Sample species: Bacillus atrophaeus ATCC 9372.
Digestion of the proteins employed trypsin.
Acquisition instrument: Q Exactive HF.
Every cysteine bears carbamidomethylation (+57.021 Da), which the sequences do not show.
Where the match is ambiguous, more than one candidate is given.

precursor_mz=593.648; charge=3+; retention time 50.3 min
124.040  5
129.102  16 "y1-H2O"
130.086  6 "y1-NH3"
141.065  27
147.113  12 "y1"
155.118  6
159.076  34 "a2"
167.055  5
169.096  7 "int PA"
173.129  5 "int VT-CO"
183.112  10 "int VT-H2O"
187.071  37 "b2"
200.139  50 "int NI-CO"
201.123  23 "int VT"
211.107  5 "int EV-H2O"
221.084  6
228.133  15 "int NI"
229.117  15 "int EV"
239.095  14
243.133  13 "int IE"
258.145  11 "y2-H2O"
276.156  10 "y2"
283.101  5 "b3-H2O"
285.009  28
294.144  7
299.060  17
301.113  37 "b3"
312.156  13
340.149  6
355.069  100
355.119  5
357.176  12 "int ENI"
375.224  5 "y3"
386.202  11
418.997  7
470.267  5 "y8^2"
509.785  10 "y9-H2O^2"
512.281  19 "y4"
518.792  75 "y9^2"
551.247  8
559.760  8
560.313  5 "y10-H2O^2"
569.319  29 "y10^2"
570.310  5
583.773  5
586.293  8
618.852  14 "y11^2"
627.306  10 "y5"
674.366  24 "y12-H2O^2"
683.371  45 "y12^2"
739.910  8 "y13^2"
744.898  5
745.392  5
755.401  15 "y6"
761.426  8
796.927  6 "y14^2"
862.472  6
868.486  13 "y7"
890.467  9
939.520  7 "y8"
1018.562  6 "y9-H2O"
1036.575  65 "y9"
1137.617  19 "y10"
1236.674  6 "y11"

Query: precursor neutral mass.
Take the m/z, subtract 1.00728, multiply what remains by 3, and you get 1777.922 Da.

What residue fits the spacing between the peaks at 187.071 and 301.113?
Difference 114.042, in line with asparagine (N) (residue mass 114.043).

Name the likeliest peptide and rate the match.
GENIEVTPALKDHVEK (confidence 99%)

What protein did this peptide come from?
Ribosome hibernation promoting factor (hpf, A0ABM5M1D2), residues 7 to 22.

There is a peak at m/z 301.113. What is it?
For m/z 301.113, the assignment is b3: the first 3 residues (GEN), charge 1+.

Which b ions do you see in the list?
b2 and b3.